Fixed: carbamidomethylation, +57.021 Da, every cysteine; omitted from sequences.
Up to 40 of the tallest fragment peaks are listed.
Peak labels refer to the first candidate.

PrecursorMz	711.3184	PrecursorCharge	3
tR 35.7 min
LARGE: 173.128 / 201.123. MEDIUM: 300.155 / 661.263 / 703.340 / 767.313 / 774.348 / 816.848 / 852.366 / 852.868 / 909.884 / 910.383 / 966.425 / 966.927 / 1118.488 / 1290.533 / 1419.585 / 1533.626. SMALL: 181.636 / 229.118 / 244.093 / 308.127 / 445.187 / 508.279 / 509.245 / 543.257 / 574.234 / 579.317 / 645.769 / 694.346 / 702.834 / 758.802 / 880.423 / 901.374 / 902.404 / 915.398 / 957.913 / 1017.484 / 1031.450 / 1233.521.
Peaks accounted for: -
First choice: unassigned
Neutral mass: 2130.933 Da

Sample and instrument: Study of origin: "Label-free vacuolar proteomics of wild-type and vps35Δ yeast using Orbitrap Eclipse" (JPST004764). The biological material was derived from Saccharomyces cerevisiae. Protease for the digest: trypsin. Fragmentation was carried out by HCD, with Orbitrap Eclipse as the instrument.